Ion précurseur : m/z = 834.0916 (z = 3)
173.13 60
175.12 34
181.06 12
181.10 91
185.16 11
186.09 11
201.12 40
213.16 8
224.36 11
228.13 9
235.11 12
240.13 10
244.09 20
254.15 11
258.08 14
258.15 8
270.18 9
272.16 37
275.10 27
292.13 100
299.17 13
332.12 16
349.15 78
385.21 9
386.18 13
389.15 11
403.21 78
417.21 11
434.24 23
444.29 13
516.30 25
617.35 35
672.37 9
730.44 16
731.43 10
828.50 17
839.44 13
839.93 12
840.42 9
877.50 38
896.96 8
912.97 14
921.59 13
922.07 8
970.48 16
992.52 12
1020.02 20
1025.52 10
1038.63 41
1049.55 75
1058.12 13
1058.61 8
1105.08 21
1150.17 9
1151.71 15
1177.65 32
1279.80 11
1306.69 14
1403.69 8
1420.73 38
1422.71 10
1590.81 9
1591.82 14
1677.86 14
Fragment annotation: [(175.12, "y1+"), (185.16, "IV-CO internal"), (186.09, "QG internal"), (213.16, "IV internal"), (228.13, "IN internal"), (235.11, "FS internal"), (240.13, "EK-H2O internal"), (244.09, "NE internal"), (258.15, "EK internal"), (270.18, "GIV internal"), (275.10, "b2-NH3+"), (292.13, "b2+"), (299.17, "QGI internal"), (332.12, "b3-NH3+"), (349.15, "b3+"), (385.21, "GIVD internal"), (386.18, "y3-NH3+"), (403.21, "y3+"), (516.30, "y4+"), (617.35, "y5+"), (730.44, "y6+"), (839.44, "y15++"), (877.50, "y7+"), (912.97, "y16++"), (970.48, "y17++"), (992.52, "y8+"), (1020.02, "y18++"), (1049.55, "y9+"), (1105.08, "y20++"), (1177.65, "y10+"), (1306.69, "y11+"), (1403.69, "y12-NH3+"), (1420.73, "y12+"), (1590.81, "y14+"), (1591.82, "y14+ iso1"), (1677.86, "y15+")]
Hits:
- YQGIVDFSGINEKGDFITLPMR (99%)
Modifications: none; Chemical formula: C113H174N28O34S; Intensity explained: 62%
Apparently also in the isolation window: TVALSADPTLHLKLPLPTATLGLR (3+, m/z 833.50): b2+ 201.12, b3+ 272.16, y8+ 828.50, y10+ 1038.63, y11+ 1151.71

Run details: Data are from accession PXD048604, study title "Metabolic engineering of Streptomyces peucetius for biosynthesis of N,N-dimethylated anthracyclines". The sample was sourced from Streptomyces peucetius subsp. caesius. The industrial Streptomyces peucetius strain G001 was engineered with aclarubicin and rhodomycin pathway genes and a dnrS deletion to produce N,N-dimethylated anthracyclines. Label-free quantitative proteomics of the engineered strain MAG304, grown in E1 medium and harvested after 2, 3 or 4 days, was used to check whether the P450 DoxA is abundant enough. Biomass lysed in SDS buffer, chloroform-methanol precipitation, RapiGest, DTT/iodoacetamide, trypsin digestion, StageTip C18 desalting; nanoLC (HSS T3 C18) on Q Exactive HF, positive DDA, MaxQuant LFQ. Digestion was done with trypsin. Instrument: Q Exactive HF (fragmentation by HCD).